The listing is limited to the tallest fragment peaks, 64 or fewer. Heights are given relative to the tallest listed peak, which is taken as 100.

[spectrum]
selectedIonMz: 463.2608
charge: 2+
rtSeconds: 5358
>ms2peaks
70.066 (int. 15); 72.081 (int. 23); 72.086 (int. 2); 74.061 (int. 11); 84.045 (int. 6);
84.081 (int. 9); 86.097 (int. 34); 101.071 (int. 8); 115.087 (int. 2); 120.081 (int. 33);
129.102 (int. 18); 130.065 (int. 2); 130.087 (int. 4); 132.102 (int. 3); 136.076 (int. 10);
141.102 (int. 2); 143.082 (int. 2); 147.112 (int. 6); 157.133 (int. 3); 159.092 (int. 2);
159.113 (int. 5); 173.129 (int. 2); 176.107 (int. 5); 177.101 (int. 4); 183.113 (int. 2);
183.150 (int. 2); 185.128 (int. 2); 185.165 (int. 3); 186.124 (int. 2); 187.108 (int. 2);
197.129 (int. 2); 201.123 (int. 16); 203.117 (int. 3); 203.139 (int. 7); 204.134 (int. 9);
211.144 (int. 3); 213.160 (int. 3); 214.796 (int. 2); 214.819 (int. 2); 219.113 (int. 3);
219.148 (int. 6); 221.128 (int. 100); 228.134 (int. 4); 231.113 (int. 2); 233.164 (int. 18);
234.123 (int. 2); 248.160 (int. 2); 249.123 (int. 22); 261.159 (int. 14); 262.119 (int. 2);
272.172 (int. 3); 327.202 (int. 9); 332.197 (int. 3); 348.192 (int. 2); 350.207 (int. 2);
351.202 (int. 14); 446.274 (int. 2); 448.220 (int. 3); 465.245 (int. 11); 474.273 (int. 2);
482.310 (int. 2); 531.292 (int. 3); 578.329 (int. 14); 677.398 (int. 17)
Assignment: TFVLNFGK
Confidence in the match: secure, 99%
PTMs: none; Elemental formula: C45H68N10O11; Precursor error: +0.2 ppm; Matched intensity: 68%; Bonds covered: 6 of 7; Source protein: Uncharacterized protein (PANT1444_LOCUS7930, A0A7S0EG51); Location: 150-157; Precursor neutral mass: 924.507 Da; Order taken from the database: T1-F2
Annotated peaks:
- imm V, 72.081
- a1, 74.061
- imm K-NH3, 84.081
- imm L/I, 86.097
- imm F, 120.081
- y1-H2O, 129.102
- y1-NH3, 130.087
- y1, 147.112
- VL-CO internal, 185.165
- y2-H2O, 186.124
- y2-NH3, 187.108
- y2, 204.134
- VL internal, 213.160
- a2, 221.128
- LN internal, 228.134
- b2-H2O, 231.113
- NF-CO internal, 234.123
- b2, 249.123
- NF internal, 262.119
- VLN internal, 327.202
- b3, 348.192
- y3, 351.202
- y4-NH3, 448.220
- y4, 465.245
- FVLN internal, 474.273
- y5, 578.329
- y6, 677.398

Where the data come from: Digestion was done with trypsin. Fragmentation = HCD.